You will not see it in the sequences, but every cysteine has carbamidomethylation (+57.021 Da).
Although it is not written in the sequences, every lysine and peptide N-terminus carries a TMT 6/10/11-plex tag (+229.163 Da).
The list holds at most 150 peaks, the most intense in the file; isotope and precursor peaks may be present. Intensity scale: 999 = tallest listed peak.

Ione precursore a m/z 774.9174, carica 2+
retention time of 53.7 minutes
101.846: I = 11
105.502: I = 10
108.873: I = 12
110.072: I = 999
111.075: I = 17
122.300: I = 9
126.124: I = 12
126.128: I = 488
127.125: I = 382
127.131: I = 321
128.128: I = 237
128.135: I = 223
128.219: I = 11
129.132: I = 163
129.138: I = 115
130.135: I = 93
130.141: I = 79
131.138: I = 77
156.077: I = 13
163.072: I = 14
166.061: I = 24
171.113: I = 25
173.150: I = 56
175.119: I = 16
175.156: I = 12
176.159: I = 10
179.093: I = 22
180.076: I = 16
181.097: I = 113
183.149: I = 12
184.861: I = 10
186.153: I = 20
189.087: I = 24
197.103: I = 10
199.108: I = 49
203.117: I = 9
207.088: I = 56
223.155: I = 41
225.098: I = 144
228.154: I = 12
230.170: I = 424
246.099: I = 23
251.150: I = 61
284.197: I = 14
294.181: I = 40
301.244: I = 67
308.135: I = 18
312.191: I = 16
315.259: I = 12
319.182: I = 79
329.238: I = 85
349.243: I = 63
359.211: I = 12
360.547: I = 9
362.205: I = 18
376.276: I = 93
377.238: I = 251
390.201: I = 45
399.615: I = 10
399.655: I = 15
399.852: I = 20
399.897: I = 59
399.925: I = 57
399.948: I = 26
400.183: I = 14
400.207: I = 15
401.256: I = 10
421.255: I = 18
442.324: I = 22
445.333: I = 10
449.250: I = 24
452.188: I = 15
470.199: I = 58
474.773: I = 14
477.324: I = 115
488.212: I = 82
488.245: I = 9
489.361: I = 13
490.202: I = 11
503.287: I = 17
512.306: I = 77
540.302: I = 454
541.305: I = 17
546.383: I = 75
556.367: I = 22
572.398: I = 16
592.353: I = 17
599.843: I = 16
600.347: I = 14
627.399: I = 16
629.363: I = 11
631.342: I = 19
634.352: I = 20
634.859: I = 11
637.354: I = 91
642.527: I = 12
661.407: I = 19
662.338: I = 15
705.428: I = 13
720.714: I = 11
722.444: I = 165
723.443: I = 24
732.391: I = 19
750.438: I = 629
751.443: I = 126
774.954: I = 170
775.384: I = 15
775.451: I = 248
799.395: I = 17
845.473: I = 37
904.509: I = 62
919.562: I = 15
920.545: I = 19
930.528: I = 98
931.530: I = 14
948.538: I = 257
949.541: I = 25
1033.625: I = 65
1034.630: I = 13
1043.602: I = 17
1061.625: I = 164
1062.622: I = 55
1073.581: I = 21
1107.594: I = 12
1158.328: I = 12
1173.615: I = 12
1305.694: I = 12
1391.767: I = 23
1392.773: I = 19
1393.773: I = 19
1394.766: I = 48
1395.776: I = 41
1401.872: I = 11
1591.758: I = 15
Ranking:
- FYPIPTLHSTGS [0.99]
PTMs: only the fixed ones
Calculated monoisotopic mass: 1547.8187 Da
Error: +1.0 ppm
Matched intensity: 75%
Backbone bonds with an ion: 8 of 11
Protein's organism: Rattus norvegicus
Measured neutral mass: 1547.820 Da
Identified fragments:
ion	m/z
H immonium	110.07
H immonium isotope	111.08
tag reporter	126.12
tag reporter	126.13
tag reporter	127.13
tag reporter	127.13
tag reporter	128.13
tag reporter	128.14
tag reporter	129.13
tag reporter	129.14
tag reporter	130.14
tag reporter	130.14
tag reporter	131.14
y2	163.07
int. PT-CO	171.11
int. PT-H2O	181.10
int. ST	189.09
int. HS-CO	197.10
int. PT	199.11
int. HS-H2O	207.09
int. LH-CO	223.16
int. HS	225.10
cleaved tag	230.17
int. LH	251.15
int. IPT-H2O	294.18
int. IPT	312.19
a1	349.24
b1	377.24
int. PTLH	449.25
y5-H2O	470.20
y5	488.21
a2	512.31
b2	540.30
b2 isotope	541.31
b8^2+	599.84
b8^2+ isotope	600.35
b9-H2O^2+	634.35
b9-H2O^2+ isotope	634.86
b3	637.35
a4	722.44
a4 isotope	723.44
b4	750.44
b4 isotope	751.44
y8	799.40
a6	920.55
b6-H2O	930.53
b6-H2O isotope	931.53
b6	948.54
b6 isotope	949.54
a7	1033.63
a7 isotope	1034.63
b7	1061.63
b7 isotope	1062.62

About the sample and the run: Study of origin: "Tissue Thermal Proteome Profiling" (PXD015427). The origin of the sample is Rattus norvegicus. Digestion of the proteins employed trypsin. Acquisition: HCD on Q Exactive.